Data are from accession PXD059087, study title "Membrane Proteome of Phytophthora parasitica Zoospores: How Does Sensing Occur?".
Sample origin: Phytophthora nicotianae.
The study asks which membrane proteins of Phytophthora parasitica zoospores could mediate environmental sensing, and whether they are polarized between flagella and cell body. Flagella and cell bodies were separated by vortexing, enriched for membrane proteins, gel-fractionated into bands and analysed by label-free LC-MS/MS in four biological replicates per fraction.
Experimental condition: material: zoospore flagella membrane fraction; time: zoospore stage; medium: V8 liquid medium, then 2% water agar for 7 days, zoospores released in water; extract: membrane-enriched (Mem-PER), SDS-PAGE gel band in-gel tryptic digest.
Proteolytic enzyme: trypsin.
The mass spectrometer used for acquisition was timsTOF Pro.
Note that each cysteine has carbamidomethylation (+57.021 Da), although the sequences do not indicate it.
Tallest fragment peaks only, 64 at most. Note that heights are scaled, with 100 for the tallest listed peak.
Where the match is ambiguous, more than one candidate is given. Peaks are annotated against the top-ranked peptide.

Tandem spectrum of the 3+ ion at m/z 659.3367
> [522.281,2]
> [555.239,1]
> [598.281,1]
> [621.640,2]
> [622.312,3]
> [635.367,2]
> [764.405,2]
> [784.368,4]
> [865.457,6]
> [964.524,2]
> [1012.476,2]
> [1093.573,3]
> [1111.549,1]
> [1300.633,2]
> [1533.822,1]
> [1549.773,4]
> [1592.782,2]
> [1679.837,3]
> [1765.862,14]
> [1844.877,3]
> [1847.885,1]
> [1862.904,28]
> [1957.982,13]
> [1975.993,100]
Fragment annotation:
522.28: y4
635.37: y5 +I
764.41: y6 +E
865.46: y7 +T
964.52: y8 +V
1093.57: y9 +E
1549.77: y13
1765.86: y15 +SE
1862.90: y16 +P
621.64: y16^3
784.37: b7
1012.48: b9 +VE
1111.55: b10 +V
1844.88: y16-H2O
1975.99: prec
Plausible peptides:
1. LPSEGWNVEVTEIHHTK (99%)
Monoisotopic mass: 1974.9799 Da; Intensity explained: 86%; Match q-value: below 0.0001; Neutral mass: 1974.988 Da; Order not fixed by the main ion series: S3-E4, G5-N7, H14-K17